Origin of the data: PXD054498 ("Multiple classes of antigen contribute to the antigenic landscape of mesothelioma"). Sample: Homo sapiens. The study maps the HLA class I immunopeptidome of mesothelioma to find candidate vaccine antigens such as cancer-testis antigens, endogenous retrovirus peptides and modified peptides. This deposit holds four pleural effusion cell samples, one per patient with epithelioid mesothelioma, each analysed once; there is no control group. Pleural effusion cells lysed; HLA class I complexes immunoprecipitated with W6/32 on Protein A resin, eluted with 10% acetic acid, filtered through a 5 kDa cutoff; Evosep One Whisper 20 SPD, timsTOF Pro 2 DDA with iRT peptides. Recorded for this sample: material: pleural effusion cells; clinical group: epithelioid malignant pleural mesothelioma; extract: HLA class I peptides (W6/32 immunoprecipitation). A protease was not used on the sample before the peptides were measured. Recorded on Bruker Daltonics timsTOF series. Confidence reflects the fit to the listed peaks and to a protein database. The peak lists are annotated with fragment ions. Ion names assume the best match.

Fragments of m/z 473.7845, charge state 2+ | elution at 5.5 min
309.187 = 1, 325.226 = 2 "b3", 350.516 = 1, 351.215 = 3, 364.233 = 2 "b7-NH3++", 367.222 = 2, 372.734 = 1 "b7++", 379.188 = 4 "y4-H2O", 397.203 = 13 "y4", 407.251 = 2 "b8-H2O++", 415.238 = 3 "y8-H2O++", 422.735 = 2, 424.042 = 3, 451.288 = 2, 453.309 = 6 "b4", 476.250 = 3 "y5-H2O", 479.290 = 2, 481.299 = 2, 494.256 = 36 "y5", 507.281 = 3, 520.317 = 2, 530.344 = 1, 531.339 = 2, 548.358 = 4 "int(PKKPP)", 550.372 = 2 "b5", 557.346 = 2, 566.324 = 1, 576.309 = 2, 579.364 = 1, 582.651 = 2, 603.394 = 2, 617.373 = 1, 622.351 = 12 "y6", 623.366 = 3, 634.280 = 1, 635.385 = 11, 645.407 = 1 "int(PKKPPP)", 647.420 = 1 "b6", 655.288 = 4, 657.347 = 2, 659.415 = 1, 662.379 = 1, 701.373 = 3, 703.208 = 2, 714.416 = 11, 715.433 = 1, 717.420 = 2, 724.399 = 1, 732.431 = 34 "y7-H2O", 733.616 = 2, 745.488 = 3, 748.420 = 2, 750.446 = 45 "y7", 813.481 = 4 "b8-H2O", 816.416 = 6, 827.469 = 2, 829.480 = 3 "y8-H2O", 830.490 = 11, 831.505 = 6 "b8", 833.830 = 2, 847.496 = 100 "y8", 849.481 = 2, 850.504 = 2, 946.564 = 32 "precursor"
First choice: VPKKPPPSP
Confidence: near certain, 99%
Lower-ranked matches: none
Modifications: none | Chemical formula: C45H75N11O11 | Precursor mass error: -10.9 ppm | Bonds covered: 8 of 8 | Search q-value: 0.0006 | Protein's organism: Homo sapiens | Observed mass: 945.554 Da | Order not fixed by the main ion series: none